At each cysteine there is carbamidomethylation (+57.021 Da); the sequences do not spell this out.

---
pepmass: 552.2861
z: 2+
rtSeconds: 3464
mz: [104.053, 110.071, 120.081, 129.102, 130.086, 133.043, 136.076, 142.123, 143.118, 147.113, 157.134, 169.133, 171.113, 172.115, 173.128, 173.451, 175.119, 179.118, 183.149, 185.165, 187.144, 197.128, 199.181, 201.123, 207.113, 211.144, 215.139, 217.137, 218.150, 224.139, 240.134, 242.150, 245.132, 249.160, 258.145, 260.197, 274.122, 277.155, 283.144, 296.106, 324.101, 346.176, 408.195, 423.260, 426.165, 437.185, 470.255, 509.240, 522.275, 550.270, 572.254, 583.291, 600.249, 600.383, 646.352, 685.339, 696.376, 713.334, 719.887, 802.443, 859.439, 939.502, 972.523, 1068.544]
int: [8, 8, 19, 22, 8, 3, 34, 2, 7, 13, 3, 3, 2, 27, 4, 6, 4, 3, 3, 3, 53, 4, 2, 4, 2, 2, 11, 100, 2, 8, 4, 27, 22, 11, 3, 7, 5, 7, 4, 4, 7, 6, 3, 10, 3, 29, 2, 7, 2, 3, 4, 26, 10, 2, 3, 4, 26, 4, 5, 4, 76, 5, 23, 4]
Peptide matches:
- MLYLCYIK, 0.99
Mods: only the fixed ones; Monoisotopic mass: 1102.5555 Da; Error: +1.9 ppm; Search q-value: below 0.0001; Residues the ladder does not order: none
Matched peaks: 104.053 [imm M] | 129.102 [y1-H2O] | 130.086 [y1-NH3] | 133.043 [imm C(cam)] | 136.076 [imm Y] | 147.113 [y1] | 217.137 [a2] | 245.132 [b2] | 249.160 [internal-LY-CO] | 260.197 [y2] | 274.122 [internal-LC] | 277.155 [internal-LY] | 296.106 [internal-CY-CO] | 324.101 [internal-CY] | 408.195 [b3] | 423.260 [y3] | 437.185 [internal-YLC] | 550.270 [internal-LYLC] | 583.291 [y4] | 600.249 [internal-YLCY] | 696.376 [y5] | 859.439 [y6] | 972.523 [y7]
Likely also present: TIGSLIEHSDLAQLR (3+, m/z 551.64): 175.119 [y1] | 215.139 [b2] | 600.383 [y5] | 802.443 [y7] | 939.502 [y8] | 1068.544 [y9]

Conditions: Organisms in this study: Sulfurospirillum multivorans and Sulfurospirillum cavolei NBRC 109482. The protein sample was treated with trypsin for digestion. Precursors were fragmented using HCD; instrument: Orbitrap Fusion.